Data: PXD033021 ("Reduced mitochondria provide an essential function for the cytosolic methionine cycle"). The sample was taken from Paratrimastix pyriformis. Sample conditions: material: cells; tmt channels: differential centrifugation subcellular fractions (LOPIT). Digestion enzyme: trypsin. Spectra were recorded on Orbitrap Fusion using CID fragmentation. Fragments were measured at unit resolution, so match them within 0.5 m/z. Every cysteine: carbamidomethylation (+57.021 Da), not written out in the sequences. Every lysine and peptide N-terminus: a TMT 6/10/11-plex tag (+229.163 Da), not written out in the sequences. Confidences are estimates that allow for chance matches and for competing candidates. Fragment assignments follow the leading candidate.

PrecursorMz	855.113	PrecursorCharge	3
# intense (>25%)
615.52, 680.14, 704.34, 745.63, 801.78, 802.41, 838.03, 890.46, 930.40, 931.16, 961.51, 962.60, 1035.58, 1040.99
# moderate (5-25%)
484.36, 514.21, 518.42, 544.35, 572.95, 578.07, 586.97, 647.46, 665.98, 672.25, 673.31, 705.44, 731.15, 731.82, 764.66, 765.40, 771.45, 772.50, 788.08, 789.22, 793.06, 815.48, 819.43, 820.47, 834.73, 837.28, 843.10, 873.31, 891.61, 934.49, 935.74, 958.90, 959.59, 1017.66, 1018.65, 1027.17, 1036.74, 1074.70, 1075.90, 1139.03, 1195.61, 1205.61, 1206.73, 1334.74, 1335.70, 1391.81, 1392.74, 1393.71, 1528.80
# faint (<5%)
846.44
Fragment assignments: y4 484.36 | y5 647.46 | y6 704.34 | y7 819.43 | y8 890.46 | y9 961.51 | y10 1074.70 | y11 1205.61 | y12 1334.74 | y13 1391.81 | y14 1528.80 | y15²⁺ 815.48 | b4 544.35 | b5 672.25 | b6 771.45 | b7 934.49 | b8 1035.58 | b8²⁺ 518.42 | b9²⁺ 586.97 | b10²⁺ 615.52 | b11²⁺ 680.14 | b12²⁺ 745.63 | b13²⁺ 801.78 | b14²⁺ 837.28 | b16²⁺ 930.40 | b17²⁺ 958.90 | b18²⁺ 1040.99 | b13-H2O²⁺ 793.06 | b15²⁺ or y8-NH3 873.31 | y21²⁺ or b20²⁺ 1139.03 | b5+i 673.31 | y6+i 705.44 | b6+i 772.50 | y7+i 820.47 | y8+i 891.61 | y9+i 962.60 | b8+i 1036.74 | y10+i 1075.90 | y11+i 1206.73 | y12+i 1335.70 | y13+i 1392.74
First choice: GTGVQVYTHGEMLAAN[Deamidated]GYPVLR
Confidence in the match: 98%
PTMs: deamidation on N16
Formula: C111[13C]4H180N29[15N]O34S
Backbone bonds with an ion: 15 of 21